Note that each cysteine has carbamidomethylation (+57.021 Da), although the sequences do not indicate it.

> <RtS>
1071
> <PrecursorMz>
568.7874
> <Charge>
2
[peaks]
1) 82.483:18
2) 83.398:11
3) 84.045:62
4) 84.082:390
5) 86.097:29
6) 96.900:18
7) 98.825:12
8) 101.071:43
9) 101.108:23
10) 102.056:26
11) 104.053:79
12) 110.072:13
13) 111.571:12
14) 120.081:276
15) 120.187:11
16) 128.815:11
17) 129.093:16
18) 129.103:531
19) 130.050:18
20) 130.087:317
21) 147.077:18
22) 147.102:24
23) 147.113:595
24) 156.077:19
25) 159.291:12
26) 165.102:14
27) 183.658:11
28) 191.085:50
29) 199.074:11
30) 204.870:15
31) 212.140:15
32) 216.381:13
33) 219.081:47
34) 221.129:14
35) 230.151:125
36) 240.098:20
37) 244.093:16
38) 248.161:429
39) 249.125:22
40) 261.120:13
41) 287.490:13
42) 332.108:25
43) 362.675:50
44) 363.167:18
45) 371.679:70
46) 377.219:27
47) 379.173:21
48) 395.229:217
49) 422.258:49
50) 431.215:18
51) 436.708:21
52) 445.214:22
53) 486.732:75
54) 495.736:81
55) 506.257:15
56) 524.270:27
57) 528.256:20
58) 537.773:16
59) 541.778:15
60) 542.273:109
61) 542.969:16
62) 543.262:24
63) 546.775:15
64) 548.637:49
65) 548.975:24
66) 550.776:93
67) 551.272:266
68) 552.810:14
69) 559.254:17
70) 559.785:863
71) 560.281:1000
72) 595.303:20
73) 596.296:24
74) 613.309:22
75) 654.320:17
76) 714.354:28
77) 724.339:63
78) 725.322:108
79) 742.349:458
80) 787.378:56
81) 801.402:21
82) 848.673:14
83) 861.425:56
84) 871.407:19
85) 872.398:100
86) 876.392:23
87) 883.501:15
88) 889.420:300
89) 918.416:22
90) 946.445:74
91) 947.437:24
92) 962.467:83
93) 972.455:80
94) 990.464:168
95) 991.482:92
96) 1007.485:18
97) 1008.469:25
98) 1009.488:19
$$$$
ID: QQREAEFTK (99%)
Mods: none | Molecular formula: C48H77N15O17 | Error: -1.7 ppm | Explained intensity: 81% | Backbone bonds with an ion: 6 of 8 | Source protein: Signal peptidase complex subunit 2 (Spcs2, Q9CYN2) | Taxon: Mus musculus
Matched peaks: 84.045 [imm E-H2O], 84.082 [imm K-NH3], 101.071 [a1], 101.108 [imm K], 102.056 [imm E], 120.081 [imm F], 129.103 [y1-H2O], 130.087 [y1-NH3], 147.113 [y1], 221.129 [int(FT-CO)], 230.151 [y2-H2O], 240.098 [b2-NH3], 248.161 [y2], 249.125 [int(FT)], 362.675 [y6++], 363.167 [b6-NH3++], 371.679 [b6++], 377.219 [y3-H2O], 395.229 [y3], 445.214 [b7++], 486.732 [b8-H2O++], 495.736 [b8++], 506.257 [y4-H2O], 524.270 [y4], 542.273 [b4], 559.785 [prec-H2O++], 560.281 [prec-NH3++], 595.303 [y5], 613.309 [b5], 714.354 [a6], 725.322 [b6-NH3], 742.349 [b6], 861.425 [a7], 871.407 [b7-H2O], 872.398 [b7-NH3], 889.420 [b7], 962.467 [a8], 972.455 [b8-H2O], 990.464 [b8], 991.482 [y8-NH3]

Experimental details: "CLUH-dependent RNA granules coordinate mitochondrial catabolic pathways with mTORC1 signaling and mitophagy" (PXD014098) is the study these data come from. Taxon: Mus musculus. Conditions of this sample: material: primary hepatocytes; genotype: liver-specific Cluh knockout. The proteins were cleaved with trypsin. The instrument in this experiment was Q Exactive; ions were fragmented by HCD.